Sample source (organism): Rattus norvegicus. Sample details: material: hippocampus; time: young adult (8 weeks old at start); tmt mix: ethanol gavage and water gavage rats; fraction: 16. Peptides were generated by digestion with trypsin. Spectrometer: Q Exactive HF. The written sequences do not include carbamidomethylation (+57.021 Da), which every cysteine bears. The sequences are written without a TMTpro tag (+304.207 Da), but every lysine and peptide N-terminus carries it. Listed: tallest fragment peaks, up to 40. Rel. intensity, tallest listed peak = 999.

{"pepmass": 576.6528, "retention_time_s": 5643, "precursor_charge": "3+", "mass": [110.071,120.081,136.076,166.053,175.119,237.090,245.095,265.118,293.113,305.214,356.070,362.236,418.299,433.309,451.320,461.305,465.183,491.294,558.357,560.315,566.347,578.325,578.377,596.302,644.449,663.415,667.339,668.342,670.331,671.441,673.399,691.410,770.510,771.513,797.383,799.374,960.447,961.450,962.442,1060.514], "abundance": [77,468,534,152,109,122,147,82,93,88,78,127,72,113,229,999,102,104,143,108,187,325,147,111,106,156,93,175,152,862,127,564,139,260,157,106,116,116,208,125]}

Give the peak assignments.
immonium F 120.081, immonium Y 136.076, y1 175.119, int. YE-CO 265.118, int. YE 293.113, tag ion 305.214, b1 362.236, a2 433.309, b2 461.305, b3 558.357, b4 671.441, b5 770.510

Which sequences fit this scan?
* GVPLVYEAFSWR, near certain, 99%